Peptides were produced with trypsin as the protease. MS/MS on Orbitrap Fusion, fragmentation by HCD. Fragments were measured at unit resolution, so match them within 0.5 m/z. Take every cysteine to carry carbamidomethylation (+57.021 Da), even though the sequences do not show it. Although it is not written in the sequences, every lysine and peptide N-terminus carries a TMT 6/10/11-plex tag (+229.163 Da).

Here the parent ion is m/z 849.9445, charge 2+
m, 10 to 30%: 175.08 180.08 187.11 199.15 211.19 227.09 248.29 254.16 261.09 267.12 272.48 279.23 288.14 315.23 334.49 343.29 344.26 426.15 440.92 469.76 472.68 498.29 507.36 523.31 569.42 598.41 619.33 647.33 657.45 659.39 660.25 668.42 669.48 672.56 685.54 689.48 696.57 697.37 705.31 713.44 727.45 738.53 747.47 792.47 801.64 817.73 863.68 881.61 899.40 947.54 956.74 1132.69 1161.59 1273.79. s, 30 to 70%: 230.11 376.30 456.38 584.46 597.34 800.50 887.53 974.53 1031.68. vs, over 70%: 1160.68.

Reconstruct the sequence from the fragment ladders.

A precursor at m/z 849.9445 with charge 2+ means a neutral mass of 1697.874 Da.

y ladder as read from the C-terminus, with water plus a proton (19.018) as the base:
y2 279.23: +260.21 = a gap that fits E + M, or F + L/I, or L/I + M(+15.99), or P + Y (order open)
y3 426.15: +146.92 = possibly F, or M(+15.99)
y5 668.42: +242.27 = a gap that fits E + L/I, or N + Q (order open)
y ion 899.40: +230.98 = a gap that fits A + C(+57.02) (order open)
Last y ion to whole peptide (MH+): 799.48 = a gap, left open

b ladder (N-terminus first), start = proton (1.007):
b1 343.29: +342.28 = L/I with the terminal +229.16
b2 456.38: +113.09 = L/I
b ion 584.46: +128.08 = a gap that fits Q, or A + G (order open)
b ion 685.54: +101.08 = T
b ion 800.50: +114.96 = D
b ion 887.53: +87.03 = S
b ion 974.53: +87.00 = S
b ion 1031.68: +57.15 = G
b ion 1160.68: +129.00 = E
b ion 1273.79: +113.11 = L/I
Step from the last b ion to MH+ less water: 407.08 = a gap, left open

Partial sequence: LL<128.08>TDSSGEL<146.92><260.21>. L = Leu or Ile.

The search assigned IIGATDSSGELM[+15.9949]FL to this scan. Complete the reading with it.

The gap of 128.08 is GA, calculated 128.059.
The gap of 146.92 is M[+15.9949], calculated 147.035.
The gap of 260.21 is FL, calculated 260.152.
The peptide's calculated mass is 1697.875 Da.

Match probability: 99%
Interpreted peaks: 279.23 y2, 315.23 a1, 343.29 b1, 426.15 y3, 456.38 b2, 584.46 b4, 657.45 a5, 668.42 y5, 685.54 b5, 800.50 b6, 801.64 b6 13C, 887.53 b7, 899.40 y8, 974.53 b8, 1031.68 b9, 1132.69 a10, 1160.68 b10, 1161.59 b10 13C, 1273.79 b11